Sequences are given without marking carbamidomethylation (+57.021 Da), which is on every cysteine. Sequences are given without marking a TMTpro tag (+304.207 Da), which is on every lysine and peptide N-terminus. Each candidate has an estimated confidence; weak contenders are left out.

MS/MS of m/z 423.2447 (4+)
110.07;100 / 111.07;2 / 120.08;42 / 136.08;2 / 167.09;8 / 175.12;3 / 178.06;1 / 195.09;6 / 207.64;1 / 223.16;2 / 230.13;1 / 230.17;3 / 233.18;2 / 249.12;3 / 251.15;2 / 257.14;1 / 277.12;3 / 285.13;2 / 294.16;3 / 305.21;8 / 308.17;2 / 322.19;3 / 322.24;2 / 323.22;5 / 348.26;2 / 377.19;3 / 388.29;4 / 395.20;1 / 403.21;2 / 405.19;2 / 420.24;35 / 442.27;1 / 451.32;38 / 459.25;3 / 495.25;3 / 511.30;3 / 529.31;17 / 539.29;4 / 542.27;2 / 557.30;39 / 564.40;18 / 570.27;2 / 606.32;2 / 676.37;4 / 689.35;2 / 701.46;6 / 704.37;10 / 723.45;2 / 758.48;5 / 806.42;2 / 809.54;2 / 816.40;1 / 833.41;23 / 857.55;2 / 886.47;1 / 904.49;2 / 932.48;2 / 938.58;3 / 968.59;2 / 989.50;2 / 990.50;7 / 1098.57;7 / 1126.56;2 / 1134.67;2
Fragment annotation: 451.32: y1, 564.40: y2, 701.46: y3, 758.48: y4, 857.55: y5, 420.24: b1, 557.30: b2, 704.37: b3, 833.41: b4, 932.48: b5, 989.50: b6, 495.25: b6++, 1126.56: b7, 968.59: y6-H2O, 539.29: b2-H2O, 529.31: a2, 676.37: a3, 904.49: a5, 1098.57: a7, 167.09: internal GH-CO, 195.09: internal GH, 223.16: internal HL-CO, 249.12: internal FE-CO, 251.15: internal HL, 257.14: internal HF-CO, 277.12: internal FE, 285.13: internal HF, 294.16: internal VGH, 308.17: internal GHL, 110.07: imm(H), 120.08: imm(F), 305.21: intact tag
Peptide candidates:
1. DHFEVGHLK (99%)
Intensity explained: 85% | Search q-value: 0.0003

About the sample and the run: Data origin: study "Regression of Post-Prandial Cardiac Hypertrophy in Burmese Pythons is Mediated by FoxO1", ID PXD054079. The origin of the sample is Python bivittatus. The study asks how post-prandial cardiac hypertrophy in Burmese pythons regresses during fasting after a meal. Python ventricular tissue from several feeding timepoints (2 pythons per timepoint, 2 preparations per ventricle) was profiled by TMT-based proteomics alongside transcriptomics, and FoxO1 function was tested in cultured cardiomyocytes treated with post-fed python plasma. The sample: material: heart ventricle tissue; mixed: pooled feeding timepoints (TMT multiplex). Proteins were proteolysed with trypsin. Run on Q Exactive HF-X. Charge deconvolution was applied to those fragments whose charge was readable.